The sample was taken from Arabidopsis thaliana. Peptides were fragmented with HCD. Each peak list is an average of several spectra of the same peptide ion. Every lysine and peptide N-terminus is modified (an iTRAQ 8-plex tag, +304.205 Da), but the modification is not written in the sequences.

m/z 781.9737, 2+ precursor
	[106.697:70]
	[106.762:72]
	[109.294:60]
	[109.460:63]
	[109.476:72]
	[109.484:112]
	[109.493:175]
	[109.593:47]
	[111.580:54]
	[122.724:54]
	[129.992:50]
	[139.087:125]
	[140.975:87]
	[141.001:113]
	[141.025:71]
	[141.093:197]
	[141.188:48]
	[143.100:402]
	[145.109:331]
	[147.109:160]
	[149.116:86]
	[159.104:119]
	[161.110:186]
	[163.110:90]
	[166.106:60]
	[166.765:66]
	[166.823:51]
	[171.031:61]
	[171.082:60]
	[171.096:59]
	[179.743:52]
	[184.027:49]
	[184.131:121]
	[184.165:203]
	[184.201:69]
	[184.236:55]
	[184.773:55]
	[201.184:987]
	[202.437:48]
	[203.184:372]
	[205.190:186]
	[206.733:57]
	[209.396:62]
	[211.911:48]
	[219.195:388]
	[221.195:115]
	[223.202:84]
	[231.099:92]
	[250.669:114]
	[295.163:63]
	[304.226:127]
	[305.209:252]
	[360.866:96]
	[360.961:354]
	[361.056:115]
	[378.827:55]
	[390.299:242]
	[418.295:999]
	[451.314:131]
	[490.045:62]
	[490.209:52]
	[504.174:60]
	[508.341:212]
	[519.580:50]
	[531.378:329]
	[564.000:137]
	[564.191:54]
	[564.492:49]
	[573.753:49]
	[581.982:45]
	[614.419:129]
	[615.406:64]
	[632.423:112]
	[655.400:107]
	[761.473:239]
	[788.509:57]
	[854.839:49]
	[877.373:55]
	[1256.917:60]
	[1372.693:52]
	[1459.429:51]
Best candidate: ILTEFFGK [0.99]
PTMs: only the fixed ones | Molecular formula: C61[13C]14H119N15[15N]2O18 | Matched intensity: 25% | Order taken from the database: none
Marked peaks: 305.209: cleaved tag | 390.299: a1 | 418.295: b1 | 451.314: y1 | 508.341: y2 | 531.378: b2 | 614.419: b3-H2O | 632.423: b3 | 655.400: y3 | 761.473: b4